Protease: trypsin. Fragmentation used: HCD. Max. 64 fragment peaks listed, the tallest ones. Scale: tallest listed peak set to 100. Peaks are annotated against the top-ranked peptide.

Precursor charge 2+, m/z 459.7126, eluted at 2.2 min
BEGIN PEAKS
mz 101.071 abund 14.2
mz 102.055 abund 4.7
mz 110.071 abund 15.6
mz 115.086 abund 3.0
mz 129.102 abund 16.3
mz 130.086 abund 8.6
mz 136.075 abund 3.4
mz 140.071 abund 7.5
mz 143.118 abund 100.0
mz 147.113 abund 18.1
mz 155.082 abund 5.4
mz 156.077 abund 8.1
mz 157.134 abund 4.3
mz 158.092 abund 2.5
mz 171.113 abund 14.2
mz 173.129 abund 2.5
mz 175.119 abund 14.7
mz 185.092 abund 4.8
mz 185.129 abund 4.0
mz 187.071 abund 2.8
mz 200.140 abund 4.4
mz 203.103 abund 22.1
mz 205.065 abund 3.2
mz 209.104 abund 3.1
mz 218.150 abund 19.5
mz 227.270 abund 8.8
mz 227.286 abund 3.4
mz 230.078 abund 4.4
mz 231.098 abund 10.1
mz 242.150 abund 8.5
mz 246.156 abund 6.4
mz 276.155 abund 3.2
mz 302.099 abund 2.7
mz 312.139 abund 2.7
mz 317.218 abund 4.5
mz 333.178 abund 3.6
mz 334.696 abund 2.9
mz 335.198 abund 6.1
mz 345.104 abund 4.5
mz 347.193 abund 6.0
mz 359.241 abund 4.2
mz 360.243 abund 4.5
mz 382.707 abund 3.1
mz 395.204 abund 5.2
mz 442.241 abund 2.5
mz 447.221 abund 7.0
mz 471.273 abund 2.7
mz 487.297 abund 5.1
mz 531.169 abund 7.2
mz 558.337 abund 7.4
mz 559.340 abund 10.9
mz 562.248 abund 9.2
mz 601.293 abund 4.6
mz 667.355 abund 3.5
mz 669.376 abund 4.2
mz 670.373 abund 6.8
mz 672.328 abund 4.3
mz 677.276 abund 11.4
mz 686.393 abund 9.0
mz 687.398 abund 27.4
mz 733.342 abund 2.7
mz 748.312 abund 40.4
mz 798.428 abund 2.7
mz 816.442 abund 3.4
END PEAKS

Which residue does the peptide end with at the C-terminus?
K = lysine.

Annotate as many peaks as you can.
{"y1 +K": 147.113, "y2 +A": 218.150, "y3 +D": 333.178, "y4 +N": 447.221, "y5 +D": 562.248, "y6 +D": 677.276, "y7 +A": 748.312, "b2 +GI": 171.113, "b3 +A": 242.150, "y1-H2O": 129.102, "y1-NH3": 130.086, "y2-H2O": 200.140, "a2": 143.118, "internal-IA-CO": 157.134, "internal-IA": 185.129, "internal-AD": 187.071, "internal-DN": 230.078, "internal-ADD": 302.099, "internal-DDN": 345.104}

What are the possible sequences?
GIADDNDAK
Certainty: secure

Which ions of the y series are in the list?
y1, y2, y3, y4, y5, y6 and y7.

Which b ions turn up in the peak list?
b2 and b3.

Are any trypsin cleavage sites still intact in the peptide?
There are none.

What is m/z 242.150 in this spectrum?
m/z 242.150 corresponds to b3, i.e. the first 3 residues (GIA), charge 1+.